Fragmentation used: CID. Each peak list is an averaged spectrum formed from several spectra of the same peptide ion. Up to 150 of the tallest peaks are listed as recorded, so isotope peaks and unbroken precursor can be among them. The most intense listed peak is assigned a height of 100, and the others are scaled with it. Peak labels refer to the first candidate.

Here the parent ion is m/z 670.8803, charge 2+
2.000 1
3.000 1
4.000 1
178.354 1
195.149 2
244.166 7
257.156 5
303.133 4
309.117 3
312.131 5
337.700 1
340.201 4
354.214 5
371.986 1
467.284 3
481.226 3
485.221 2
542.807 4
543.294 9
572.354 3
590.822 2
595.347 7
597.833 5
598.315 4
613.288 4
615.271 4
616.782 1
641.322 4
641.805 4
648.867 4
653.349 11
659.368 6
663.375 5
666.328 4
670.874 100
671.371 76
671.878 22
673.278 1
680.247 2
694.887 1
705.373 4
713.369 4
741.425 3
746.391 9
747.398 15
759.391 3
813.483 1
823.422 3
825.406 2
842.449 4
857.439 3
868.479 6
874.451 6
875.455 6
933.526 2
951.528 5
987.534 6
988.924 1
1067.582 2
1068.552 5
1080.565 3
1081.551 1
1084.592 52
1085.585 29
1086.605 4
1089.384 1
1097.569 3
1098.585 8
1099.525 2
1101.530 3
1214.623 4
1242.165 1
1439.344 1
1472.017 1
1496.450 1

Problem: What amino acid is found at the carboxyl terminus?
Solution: It is lysine (K).

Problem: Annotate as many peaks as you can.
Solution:
  244.17 y2 +PK
  572.35 y5 +VTQ
  659.37 y6 +S
  746.39 y7 +S
  874.45 y8 +Q
  987.53 y9 +L
  1084.59 y10 +P
  542.81 y10^2
  257.16 b2 +KQ
  354.21 b3 +P
  467.28 b4 +L
  595.35 b5 +Q
  868.48 b8 +SSV
  1097.57 b10 +TQ
  597.83 b11^2 +P
  857.44 y8-17
  1067.58 y10-17
  598.32 y11-17^2
  951.53 b9-18
  1080.57 b10-17
  670.87 parent^2
  671.37 parent^2 iso1
  671.88 parent^2 iso2
  1081.55 b10-17 iso1
  1085.59 y10 iso1
  1086.61 y10 iso2

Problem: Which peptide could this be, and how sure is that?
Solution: KQPLQSSVTQPK
Confidence: almost certain, 99%

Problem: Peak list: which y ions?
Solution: y2, y5, y6, y7, y8, y9 and y10.